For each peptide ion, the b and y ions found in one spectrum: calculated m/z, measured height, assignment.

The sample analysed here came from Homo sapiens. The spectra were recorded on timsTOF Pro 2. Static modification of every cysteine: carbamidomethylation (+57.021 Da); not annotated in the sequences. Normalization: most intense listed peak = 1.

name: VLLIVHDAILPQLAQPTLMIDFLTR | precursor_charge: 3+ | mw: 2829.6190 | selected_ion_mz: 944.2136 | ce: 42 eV
Peak m/z	Abund	assignment
439.328	0.474	b4
538.396	0.131	b5
592.874	0.303	b11(2+)
603.831	1.000	y10(2+)
651.346	0.668	y5
656.903	0.686	b12(2+)
667.860	0.554	y11(2+)
713.445	0.366	b13(2+)
748.964	0.783	b14(2+)
764.430	0.349	y6
790.482	0.143	b7
861.519	0.548	b8
872.477	0.491	y15(2+)
895.471	0.269	y7
929.019	0.714	y16(2+)
974.603	0.446	b9
1008.555	0.057	y8
1087.687	0.651	b10
1184.740	0.543	b11
1206.655	0.332	y10
1312.799	0.109	b12
1334.714	0.131	y11
1405.751	0.131	y12
1425.883	0.314	b13
$$$$

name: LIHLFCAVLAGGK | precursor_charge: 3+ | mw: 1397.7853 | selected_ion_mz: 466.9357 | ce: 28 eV
Peak m/z	Abund	assignment
261.156	0.482	y3
332.193	0.764	y4
364.234	0.699	b3
445.277	1.000	y5
477.318	0.603	b4
544.345	0.402	y6
615.382	0.498	y7
624.387	0.352	b5
775.413	0.307	y8
784.417	0.392	b6
855.455	0.317	b7
954.523	0.533	b8
$$$$

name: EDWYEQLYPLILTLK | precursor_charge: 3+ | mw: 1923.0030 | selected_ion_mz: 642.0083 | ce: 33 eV
Peak m/z	Abund	assignment
361.245	0.412	y3
399.278	0.338	y7(2+)
431.156	0.546	b3
474.329	0.273	y4
480.810	0.504	y8(2+)
587.413	0.282	y5
594.219	0.736	b4
700.497	0.537	y6
723.262	0.255	b5
797.549	1.000	y7
851.321	0.250	b6
960.613	0.375	y8
964.405	0.190	b7
1073.697	0.292	y9
1127.468	0.287	b8
$$$$

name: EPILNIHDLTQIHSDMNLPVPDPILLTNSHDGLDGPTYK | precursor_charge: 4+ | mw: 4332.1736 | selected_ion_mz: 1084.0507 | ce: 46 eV
Peak m/z	Abund	assignment
310.176	0.432	y2
453.271	0.309	b4
508.277	0.282	y4
551.762	0.446	y10(2+)
565.298	0.687	y5
567.314	0.286	b5
680.325	0.477	y6
680.398	0.223	b6
702.823	0.491	y13(2+)
762.912	0.336	b13(2+)
793.409	0.304	y7
806.428	0.414	b14(2+)
817.457	0.318	b7
850.430	0.350	y8
863.942	0.491	b15(2+)
920.976	0.391	y17(2+)
929.462	0.396	b16(2+)
932.484	0.041	b8
965.457	0.332	y9
978.489	0.250	y18(2+)
986.483	0.304	b17(2+)
1027.016	1.000	y19(2+)
1043.025	0.223	b18(2+)
1045.568	0.150	b9
1076.550	0.532	y20(2+)
1091.552	0.455	b19(2+)
1102.516	0.364	y10
1125.076	0.687	y21(2+)
1141.086	0.314	b20(2+)
1146.615	0.291	b10
1181.618	0.209	y22(2+)
1189.548	0.273	y11
1238.640	0.300	y23(2+)
1247.126	0.209	b22(2+)
1274.674	0.045	b11
1295.652	0.373	b23(2+)
1303.591	0.041	y12
1304.160	0.450	y24(2+)
1387.758	0.250	b12
1404.639	0.232	y13
$$$$

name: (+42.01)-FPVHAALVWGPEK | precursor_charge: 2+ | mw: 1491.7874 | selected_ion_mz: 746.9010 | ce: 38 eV
Peak m/z	Abund	assignment
386.207	0.745	b3
594.303	0.525	b5
616.309	0.547	y5
665.341	0.701	b6
715.377	0.467	y6
778.425	0.226	b7
828.461	0.927	y7
899.499	0.839	y8
970.536	1.000	y9
$$$$

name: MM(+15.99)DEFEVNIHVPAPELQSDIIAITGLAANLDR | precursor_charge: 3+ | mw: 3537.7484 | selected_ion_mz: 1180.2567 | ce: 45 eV
Peak m/z	Abund	assignment
517.273	0.444	y4
588.310	0.959	y5
659.347	1.000	y6
729.823	0.525	b12(2+)
898.332	0.535	b7
1089.592	0.909	y21(2+)
1114.621	0.869	y11
1508.809	0.838	y28(2+)
$$$$

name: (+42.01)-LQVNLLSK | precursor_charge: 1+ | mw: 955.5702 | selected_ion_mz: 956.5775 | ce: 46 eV
Peak m/z	Abund	assignment
284.160	0.810	b2
383.229	1.000	b3
497.272	0.552	b4
574.356	0.952	y5
610.356	0.676	b5
673.424	0.829	y6
723.440	0.638	b6
810.472	0.695	b7
$$$$